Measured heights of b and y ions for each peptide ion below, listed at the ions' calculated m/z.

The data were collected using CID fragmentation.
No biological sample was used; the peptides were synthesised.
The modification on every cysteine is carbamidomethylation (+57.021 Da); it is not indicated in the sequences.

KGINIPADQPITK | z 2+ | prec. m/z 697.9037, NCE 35
248.160  10 y2+
413.251  210 b4+
458.297  70 y4+
469.259  10 b9++
491.782  10 y9++
526.335  629 b5+
586.356  100 y5+
623.388  30 b6+
624.851  10 b12++
772.420  20 y7+
809.452  100 b8+
869.473  999 y8+
937.510  50 b9+
982.557  220 y9+
1096.600  20 y10+
1147.647  20 b11+
1248.695  10 b12+

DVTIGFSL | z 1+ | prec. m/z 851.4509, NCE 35
316.150  43 b3+
366.202  22 y3+
423.224  54 y4+
429.234  98 b4+
486.256  141 b5+
536.308  423 y5+
633.324  999 b6+
637.356  467 y6+
720.356  923 b7+
736.424  43 y7+

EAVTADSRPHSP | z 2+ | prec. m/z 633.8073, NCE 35
201.087  50 b2+
203.103  30 y2+
300.155  40 b3+
340.162  20 y3+
401.203  30 b4+
433.709  10 y8++
437.214  80 y4+
472.240  40 b5+
484.233  190 y9++
532.760  789 b10++
533.767  519 y10++
569.286  100 y11++
576.276  999 b11++
587.267  120 b6+
593.315  60 y5+
674.299  10 b7+
680.347  400 y6+
795.374  250 y7+
830.400  220 b8+
866.411  180 y8+
927.453  10 b9+
967.459  260 y9+
1064.512  110 b10+
1066.528  20 y10+
1151.544  30 b11+

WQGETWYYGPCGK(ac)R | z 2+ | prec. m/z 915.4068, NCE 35
315.145  50 b2+
345.224  20 y2+
372.167  30 b3+
402.246  30 y3+
501.209  50 b4+
562.277  10 y4+
602.257  30 b5+
614.782  30 y9++
659.329  260 y5+
716.351  999 y6+
729.827  50 y11++
758.338  50 y12++
788.336  70 b6+
822.367  20 y13++
828.351  20 b13++
879.414  699 y7+
951.400  120 b7+
1042.477  589 y8+
1114.463  180 b8+
1171.484  70 b9+
1228.557  250 y9+
1329.604  260 y10+
1428.568  30 b11+
1458.647  30 y11+
1515.669  300 y12+
1655.695  40 b13+

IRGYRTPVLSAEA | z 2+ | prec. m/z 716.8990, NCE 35
270.192  89 b2+
290.135  11 y3+
327.214  22 b3+
374.217  11 b6++
377.167  22 y4+
472.277  89 b8++
490.277  78 b4+
528.819  144 b9++
553.796  11 y10++
572.335  178 b10++
582.306  22 y11++
589.319  11 y6+
607.854  189 b11++
646.378  166 b5+
660.357  133 y12++
672.375  999 b12++
686.372  222 y7+
747.426  11 b6+
787.420  67 y8+
844.479  22 b7+
943.547  33 b8+
1056.631  11 b9+
1106.584  67 y10+
1163.605  422 y11+
1214.700  22 b11+

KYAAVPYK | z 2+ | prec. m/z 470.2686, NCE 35
147.113  34 y1+
267.158  34 b5++
292.166  79 b2+
310.176  34 y2+
363.203  22 b3+
397.216  34 b7++
406.221  22 y7++
407.229  404 y3+
434.240  34 b4+
506.297  67 y4+
533.308  202 b5+
577.334  90 y5+
630.361  22 b6+
648.372  584 y6+
793.424  123 b7+
811.435  999 y7+

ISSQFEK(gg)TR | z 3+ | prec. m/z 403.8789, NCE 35
175.119  10 y1+
201.123  80 b2+
259.656  20 y3++
276.167  60 y2+
324.177  10 y4++
416.214  20 b4+
461.741  20 y6++
505.257  599 y7++
518.305  90 y3+
548.773  999 y8++
563.282  20 b5+
647.347  40 y4+
794.416  50 y5+

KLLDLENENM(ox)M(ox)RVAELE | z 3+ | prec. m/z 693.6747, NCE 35
261.145  60 y2+
390.187  10 y3+
461.224  20 y4+
560.293  10 y5+
562.757  20 y9++
608.798  10 b10++
682.315  30 b11++
684.300  50 y11++
716.394  20 y6+
748.821  20 y12++
760.366  40 b12++
809.900  160 b13++
845.419  220 b14++
863.429  10 y7+
909.940  999 b15++
966.482  769 b16++
975.961  40 y16++

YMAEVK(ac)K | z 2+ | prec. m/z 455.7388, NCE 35
147.113  50 y1+
295.111  260 b2+
317.218  20 y2+
366.148  50 b3+
374.207  10 y6++
416.287  60 y3+
495.191  20 b4+
545.329  100 y4+
594.259  10 b5+
616.366  999 y5+
747.407  60 y6+
764.365  50 b6+

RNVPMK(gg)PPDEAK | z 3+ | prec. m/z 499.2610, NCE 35
147.113  10 y1+
218.150  60 y2+
271.151  20 b2+
328.666  500 y6++
347.193  20 y3+
370.220  639 b3+
420.729  270 b6++
449.735  150 y7++
462.219  120 y4+
467.272  60 b4+
469.255  50 b7++
517.782  20 b8++
559.272  90 y5+
563.782  80 y9++
575.295  30 b9++
598.313  230 b5+
613.316  20 y10++
639.817  150 b10++
656.325  999 y6+
670.337  10 y11++
675.335  40 b11++
840.451  190 b6+
898.463  20 y7+

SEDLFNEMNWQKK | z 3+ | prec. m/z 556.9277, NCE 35
217.082  140 b2+
332.109  100 b3+
352.198  20 y5++
403.266  10 y3+
445.193  90 b4+
482.239  20 y7++
539.261  260 y8++
589.346  40 y4+
592.261  30 b5+
612.795  240 y9++
669.337  120 y10++
703.389  90 y5+
706.304  10 b6+
726.851  999 y11++
761.835  20 b12++
791.372  50 y12++
834.429  20 y6+
966.387  10 b8+

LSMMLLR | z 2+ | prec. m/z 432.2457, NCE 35
175.119  60 y1+
201.123  320 b2+
288.203  150 y2+
332.164  330 b3+
375.704  20 y6++
401.287  220 y3+
463.204  70 b4+
532.328  360 y4+
576.288  70 b5+
663.368  999 y5+
689.372  50 b6+
750.400  210 y6+